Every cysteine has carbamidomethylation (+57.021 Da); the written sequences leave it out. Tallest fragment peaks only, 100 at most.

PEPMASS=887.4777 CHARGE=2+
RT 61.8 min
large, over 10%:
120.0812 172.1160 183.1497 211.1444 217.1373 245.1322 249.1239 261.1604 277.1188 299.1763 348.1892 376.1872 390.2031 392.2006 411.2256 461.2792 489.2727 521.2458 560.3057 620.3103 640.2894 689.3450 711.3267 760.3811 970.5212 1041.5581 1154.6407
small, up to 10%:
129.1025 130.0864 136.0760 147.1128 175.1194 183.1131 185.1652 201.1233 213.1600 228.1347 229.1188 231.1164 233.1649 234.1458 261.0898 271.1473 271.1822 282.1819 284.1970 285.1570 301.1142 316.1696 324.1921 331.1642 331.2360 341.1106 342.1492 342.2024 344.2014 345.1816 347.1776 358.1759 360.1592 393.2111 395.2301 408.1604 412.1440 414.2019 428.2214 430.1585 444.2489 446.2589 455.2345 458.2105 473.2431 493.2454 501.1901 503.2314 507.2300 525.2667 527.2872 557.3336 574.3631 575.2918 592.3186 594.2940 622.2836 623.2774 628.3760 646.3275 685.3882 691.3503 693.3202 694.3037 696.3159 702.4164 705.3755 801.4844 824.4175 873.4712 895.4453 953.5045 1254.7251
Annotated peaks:
y1 147.1128
y3 331.2360
y4 446.2589
y5 560.3057
y6 689.3450
y7 760.3811
y8 873.4712
y9 970.5212
y10 1041.5581
y11 1154.6407
b2 245.1322
b3 392.2006
b4 521.2458
b5 620.3103
y1-H2O 129.1025
y1-NH3 130.0864
y9-NH3 953.5045
b4-H2O 503.2314
a2 217.1373
a4 493.2454
a5 592.3186
internal LAP 282.1819
internal VLA 284.1970
internal NDA 301.1142
internal EVL-H2O 324.1921
internal EVL 342.2024
internal FEV-H2O 358.1759
internal FEV 376.1872
internal IFE 390.2031
internal PLAE 411.2256
internal NDAI 414.2019
internal AEND 430.1585
internal IFEV 489.2727
internal PLAEN 525.2667
internal PLAEND 640.2894
Imm-F 120.0812
Top candidate: MIFEVLAPLAENDAIK
Estimated confidence: 99%
Modifications: none | Intensity explained: 54% | Bonds covered: 13 of 15 | Source protein: Rap1 GTPase-GDP dissociation stimulator 1 (RAP1GDS1, P52306) | Protein positions: 243-258 | Taxon: Homo sapiens | Order taken from the database: M1-I2, A14-I15

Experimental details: The material is from Homo sapiens. Acquired with HCD fragmentation.